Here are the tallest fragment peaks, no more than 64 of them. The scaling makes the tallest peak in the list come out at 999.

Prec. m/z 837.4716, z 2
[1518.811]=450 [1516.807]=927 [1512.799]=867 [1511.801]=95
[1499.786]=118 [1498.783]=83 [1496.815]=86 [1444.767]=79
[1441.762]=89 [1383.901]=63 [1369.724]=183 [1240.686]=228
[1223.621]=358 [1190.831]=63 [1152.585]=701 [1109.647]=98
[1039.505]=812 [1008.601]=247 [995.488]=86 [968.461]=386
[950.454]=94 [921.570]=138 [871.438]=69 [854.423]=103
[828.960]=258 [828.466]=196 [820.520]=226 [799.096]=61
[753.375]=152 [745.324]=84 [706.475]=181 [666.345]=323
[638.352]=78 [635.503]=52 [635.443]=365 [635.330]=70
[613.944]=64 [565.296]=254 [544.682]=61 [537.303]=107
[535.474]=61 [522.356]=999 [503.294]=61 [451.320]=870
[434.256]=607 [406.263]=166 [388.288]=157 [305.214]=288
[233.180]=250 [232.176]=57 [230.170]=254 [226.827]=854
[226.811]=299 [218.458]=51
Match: (tmtpro)-EMTSTNAIAK(tmtpro)
ID confidence: 99%
Modified residues: a TMTpro tag on the N-terminus and a TMTpro tag on K10
Theoretical neutral mass: 1672.9315 Da
Error: -1.7 ppm
Explained intensity: 59%
Cleavages seen: 9 of 9
Protein: Biotin--synthetase (birA, Q6MJL2)
Order not shown by the fragments: none
Annotated peaks: 522.356 is y2, 451.320 is y1, 1039.505 is b7, 1152.585 is b8, 434.256 is b1, 968.461 is b6, 635.443 is y3, 1223.621 is b9, 666.345 is b3, 305.214 is cleaved tag, 828.960 is precursor-NH3 2+, 565.296 is b2, 1008.601 is y7, 1240.686 is y9, 820.520 is y5, 828.466 is precursor-H2O 2+, 706.475 is y4, 406.263 is a1, 753.375 is b4, 921.570 is y6, 537.303 is a2, 854.423 is b5, 1109.647 is y8, 950.454 is b6-H2O, 638.352 is a3

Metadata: The sample is from Bdellovibrio bacteriovorus HD100. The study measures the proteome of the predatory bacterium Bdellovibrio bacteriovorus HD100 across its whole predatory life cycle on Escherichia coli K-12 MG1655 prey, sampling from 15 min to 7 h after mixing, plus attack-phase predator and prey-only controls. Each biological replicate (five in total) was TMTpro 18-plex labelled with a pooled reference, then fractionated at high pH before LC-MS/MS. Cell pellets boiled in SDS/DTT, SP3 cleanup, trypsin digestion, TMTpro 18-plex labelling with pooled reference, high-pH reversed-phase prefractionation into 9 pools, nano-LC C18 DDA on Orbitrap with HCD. Experimental condition: strain: HD100 and K-12 MG1655; material: cell pellet; genotype: wild type; medium: Ca/HEPES buffer. The digesting enzyme was trypsin. What were the spectra measured on? Orbitrap Fusion Lumos.